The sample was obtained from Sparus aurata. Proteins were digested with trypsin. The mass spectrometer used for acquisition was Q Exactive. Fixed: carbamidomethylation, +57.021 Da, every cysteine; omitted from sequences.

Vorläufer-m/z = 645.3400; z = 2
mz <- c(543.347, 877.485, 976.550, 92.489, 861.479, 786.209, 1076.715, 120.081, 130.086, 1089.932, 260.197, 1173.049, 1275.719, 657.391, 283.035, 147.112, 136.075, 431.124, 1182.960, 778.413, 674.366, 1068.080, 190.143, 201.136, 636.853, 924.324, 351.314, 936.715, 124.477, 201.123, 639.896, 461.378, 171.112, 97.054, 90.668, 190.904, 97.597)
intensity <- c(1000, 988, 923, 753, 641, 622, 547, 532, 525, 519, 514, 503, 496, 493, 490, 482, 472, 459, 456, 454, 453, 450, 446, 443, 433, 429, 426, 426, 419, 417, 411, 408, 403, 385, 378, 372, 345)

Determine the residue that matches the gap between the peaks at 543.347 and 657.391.
A gap of 114.044 fits asparagine (N), residue mass 114.043.

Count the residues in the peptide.
Its length is 12 residues.

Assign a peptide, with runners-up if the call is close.
LGEEGFNPSVIK, very high

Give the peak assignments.
y5 543.347; y8 861.479; Imm-F 120.081; y1-NH3 130.086; y2 260.197; y6 657.391; y1 147.112; b2 171.112

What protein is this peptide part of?
long-chain-fatty-acid--CoA ligase (LOC115579707, A0A671Y3E7), residues 592 to 603.

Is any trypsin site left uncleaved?
None were missed.

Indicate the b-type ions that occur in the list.
b2.

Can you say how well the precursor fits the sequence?
Calc. m/z 645.3404, error -0.7 ppm.